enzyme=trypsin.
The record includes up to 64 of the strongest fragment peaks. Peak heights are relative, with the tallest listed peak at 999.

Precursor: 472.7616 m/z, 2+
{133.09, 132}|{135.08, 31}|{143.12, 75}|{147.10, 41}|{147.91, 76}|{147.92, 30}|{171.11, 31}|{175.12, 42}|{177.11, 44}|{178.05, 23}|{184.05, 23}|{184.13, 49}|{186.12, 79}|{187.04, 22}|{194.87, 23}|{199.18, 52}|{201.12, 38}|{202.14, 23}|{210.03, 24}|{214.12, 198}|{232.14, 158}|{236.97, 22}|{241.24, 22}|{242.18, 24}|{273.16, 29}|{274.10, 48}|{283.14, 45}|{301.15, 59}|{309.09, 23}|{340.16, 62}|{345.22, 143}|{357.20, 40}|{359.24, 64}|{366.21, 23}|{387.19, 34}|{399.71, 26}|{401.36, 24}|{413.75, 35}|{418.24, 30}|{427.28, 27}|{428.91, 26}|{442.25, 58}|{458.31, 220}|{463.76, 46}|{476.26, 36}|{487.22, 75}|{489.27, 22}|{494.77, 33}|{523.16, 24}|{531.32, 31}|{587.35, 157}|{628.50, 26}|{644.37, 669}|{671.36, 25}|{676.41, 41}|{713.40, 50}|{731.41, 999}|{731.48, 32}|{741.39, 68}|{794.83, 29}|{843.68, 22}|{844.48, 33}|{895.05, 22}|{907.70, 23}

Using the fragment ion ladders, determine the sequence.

Given a precursor m/z of 472.7616 and a charge of 2+, the neutral mass equals 943.509 Da.

The y ladder begins at 19.018 (water plus a proton) and is read from the C-terminus:
y1 175.12: +156.10 = R
y2 232.14: +57.02 = G
y3 345.22: +113.08 = L/I
y4 458.31: +113.09 = L/I
y5 587.35: +129.04 = E
y6 644.37: +57.02 = G
y7 731.41: +87.04 = S
y8 844.48: +113.07 = L/I
Going from the last y ion to the whole peptide (MH+): 100.04 = G with the terminal +43.01

The b ladder begins at 1.007 (a proton) and is read from the N-terminus:
b2 214.12: +213.11 = a gap that may be G + R, or N + V (this step gives no order)
b3 301.15: +87.03 = S
b? 487.22: +186.07 = a gap that may be W, or A + D, or E + G (this step gives no order)

Spectrum assigned to [Carbamyl]-GLSGEILGR (calc. 943.509 Da). Telling L from I takes more than these masses.

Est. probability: 85%
Explained peaks:
731.41 y7
644.37 y6
458.31 y4
214.12 b2
232.14 y2
587.35 y5
345.22 y3
186.12 a2
487.22 b5
143.12 LG-CO internal
340.16 b4-H2O
301.15 b3
274.10 SGE internal
463.76 precursor-H2O++
283.14 b3-H2O
175.12 y1
357.20 y7-H2O++
201.12 LS internal
413.75 y8-H2O++
387.19 LSGE internal
844.48 y8
171.11 LG internal
273.16 a3
366.21 y7++